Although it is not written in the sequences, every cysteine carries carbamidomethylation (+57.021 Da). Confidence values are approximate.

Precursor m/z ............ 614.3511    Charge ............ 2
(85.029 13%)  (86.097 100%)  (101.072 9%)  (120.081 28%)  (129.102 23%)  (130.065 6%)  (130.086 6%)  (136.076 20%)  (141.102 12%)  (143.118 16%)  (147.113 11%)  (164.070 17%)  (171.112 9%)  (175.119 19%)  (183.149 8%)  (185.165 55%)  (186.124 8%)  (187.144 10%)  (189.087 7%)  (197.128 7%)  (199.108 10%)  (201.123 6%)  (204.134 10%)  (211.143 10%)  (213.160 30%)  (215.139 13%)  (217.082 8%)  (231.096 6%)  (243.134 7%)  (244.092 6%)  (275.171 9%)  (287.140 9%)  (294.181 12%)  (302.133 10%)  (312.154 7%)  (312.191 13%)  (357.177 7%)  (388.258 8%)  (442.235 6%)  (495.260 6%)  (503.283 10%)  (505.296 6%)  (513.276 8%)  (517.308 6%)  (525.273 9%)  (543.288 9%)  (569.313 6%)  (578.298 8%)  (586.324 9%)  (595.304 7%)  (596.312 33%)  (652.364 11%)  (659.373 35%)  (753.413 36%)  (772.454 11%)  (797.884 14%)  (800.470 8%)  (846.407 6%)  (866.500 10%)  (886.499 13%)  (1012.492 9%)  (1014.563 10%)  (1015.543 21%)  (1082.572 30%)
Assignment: unknown
Observed mass: 1226.688 Da

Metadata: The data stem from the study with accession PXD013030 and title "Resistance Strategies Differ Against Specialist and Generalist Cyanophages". The study examines how naturally resistant marine Synechococcus cyanobacteria resist infection by specialist and generalist cyanophages, and whether resistance acts outside the cell (blocking entry) or inside it (arrest during infection). Proteomics was run on cyanobacterial cultures infected with cyanophages, plus an uninfected culture. Sample details: organism: Synechococcus; treatment: cyanophage infection. The peptides come from proteins digested with trypsin. The mass spectrometer used was Q Exactive, with HCD as the fragmentation method.